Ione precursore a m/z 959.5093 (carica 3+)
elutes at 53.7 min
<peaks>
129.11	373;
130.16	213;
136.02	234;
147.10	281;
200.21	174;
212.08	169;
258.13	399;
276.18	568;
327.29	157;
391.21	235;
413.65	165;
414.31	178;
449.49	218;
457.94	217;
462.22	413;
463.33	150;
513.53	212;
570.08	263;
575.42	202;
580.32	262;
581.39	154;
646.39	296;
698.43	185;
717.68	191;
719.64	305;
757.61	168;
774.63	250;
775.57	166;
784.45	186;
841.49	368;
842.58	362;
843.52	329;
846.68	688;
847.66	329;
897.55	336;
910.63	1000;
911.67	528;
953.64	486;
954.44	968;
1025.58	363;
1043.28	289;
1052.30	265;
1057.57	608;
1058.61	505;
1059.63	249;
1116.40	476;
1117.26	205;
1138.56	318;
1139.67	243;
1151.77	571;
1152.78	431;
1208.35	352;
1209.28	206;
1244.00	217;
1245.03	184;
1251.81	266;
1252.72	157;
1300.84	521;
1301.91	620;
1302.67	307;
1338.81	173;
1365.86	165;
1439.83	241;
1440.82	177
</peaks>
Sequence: RVVETIQAQLLSTHDQPSVQALADEK - 99%
Mods: none
Molecular formula: C123H206N36O43
Backbone bonds with an ion: 18 of 25
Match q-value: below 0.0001
Protein: Serine/threonine-protein kinase BRSK1 (Brsk1, Q5RJI5)
Precursor neutral mass: 2875.506 Da
Order not fixed by the main ion series: R1-V3, E4-I6, H14-D15, P17-V19
Assigned peaks:
129.11 a1 or y1-H2O
147.10 y1
276.18 y2
327.29 a3
391.21 y3
413.65 b7 2+
449.49 b8 2+
462.22 y4
463.33 y4 iso1
513.53 b9 2+
570.08 b10 2+
575.42 y5
580.32 y16 3+
646.39 y6
698.43 b6
719.64 y13 2+
841.49 y23 3+
846.68 b15 2+
897.55 b8
910.63 b16 2+
953.64 parent-H2O 3+
1025.58 b9
1043.28 b19-H2O 2+
1052.30 b19 2+
1057.57 y10
1058.61 y10 iso1
1116.40 b20 2+
1138.56 b10
1139.67 b10 iso1
1151.77 b21 2+
1208.35 b22 2+
1244.00 b23 2+
1251.81 b11
1252.72 b11 iso1
1338.81 b12
1365.86 b25 2+
1439.83 b13
1440.82 b13 iso1

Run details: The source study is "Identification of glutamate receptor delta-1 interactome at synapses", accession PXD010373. The sample under study is from Mus musculus. Recorded for this sample: strain: Swiss; material: brain synaptic membrane fraction; time: postnatal day 15; extract: immunoprecipitation, on-bead tryptic digest. Protein digestion was performed with trypsin. Fragmentation by HCD; spectra measured on Orbitrap Fusion Lumos. The fragment scans are low resolution (about ±0.5 m/z).